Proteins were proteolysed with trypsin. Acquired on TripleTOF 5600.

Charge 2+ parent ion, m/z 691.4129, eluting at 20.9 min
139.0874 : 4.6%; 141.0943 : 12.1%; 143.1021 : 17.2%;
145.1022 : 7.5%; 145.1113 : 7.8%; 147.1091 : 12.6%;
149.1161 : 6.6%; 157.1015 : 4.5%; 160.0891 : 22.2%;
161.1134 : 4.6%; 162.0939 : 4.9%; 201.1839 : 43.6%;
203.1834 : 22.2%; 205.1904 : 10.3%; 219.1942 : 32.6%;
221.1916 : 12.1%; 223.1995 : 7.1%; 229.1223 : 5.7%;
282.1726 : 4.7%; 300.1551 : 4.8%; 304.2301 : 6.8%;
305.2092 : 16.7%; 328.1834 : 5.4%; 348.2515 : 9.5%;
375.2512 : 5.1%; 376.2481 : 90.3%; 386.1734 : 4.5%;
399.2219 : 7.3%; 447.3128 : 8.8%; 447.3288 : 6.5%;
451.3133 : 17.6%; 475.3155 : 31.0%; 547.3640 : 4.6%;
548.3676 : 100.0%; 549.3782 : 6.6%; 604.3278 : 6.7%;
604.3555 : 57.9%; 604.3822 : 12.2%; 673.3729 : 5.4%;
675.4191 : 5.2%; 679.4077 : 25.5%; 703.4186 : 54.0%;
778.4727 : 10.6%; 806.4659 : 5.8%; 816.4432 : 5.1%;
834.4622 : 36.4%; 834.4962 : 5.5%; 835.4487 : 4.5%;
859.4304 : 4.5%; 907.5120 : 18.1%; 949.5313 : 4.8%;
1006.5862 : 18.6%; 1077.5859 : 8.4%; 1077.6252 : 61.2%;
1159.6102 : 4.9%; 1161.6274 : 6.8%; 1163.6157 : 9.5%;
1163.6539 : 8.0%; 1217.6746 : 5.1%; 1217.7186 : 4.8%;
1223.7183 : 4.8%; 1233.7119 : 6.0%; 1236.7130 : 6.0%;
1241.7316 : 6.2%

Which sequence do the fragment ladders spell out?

The precursor appears at m/z 691.4129 with charge 2+; its neutral mass is 1380.811 Da.

y ladder, starting at 19.018 for water plus a proton, read from the C-terminus:
y1 451.3133: +432.2955 = K(+304.21)
y2 548.3676: +97.0543 = P
y3 679.4077: +131.0401 = M
y4 778.4727: +99.0650 = V
y5 907.5120: +129.0393 = E
y6 1006.5862: +99.0742 = V
Beyond the last y ion, up to the whole peptide (MH+): 375.23 = A with the terminal +304.21

b-ion series, N-terminus onward, starting at 1.007 (a proton):
b1 376.2481: +375.2408 = A with the terminal +304.21
b2 475.3155: +99.0674 = V
b3 604.3555: +129.0400 = E
b4 703.4186: +99.0631 = V
b5 834.4622: +131.0436 = M
Between the last b ion and the whole peptide (MH+ - H2O): 529.35 = a gap consistent with K(+304.21) + P

Peptide matched to the spectrum: [iTRAQ8plex]-AVEVMPK[iTRAQ8plex], computed mass 1380.826 Da.

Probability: 0.99
What each peak is: y1+ = 451.31 | y2+ = 548.37 | y3+ = 679.41 | y4+ = 778.47 | y5+ = 907.51 | y6+ = 1006.59 | b1+ = 376.25 | b2+ = 475.32 | b3+ = 604.36 | b4+ = 703.42 | b5+ = 834.46 | b5-H2O+ = 816.44 | a1+ = 348.25 | a2+ = 447.31 | a5+ = 806.47 | int(VEV) = 328.18 | intact tag = 305.21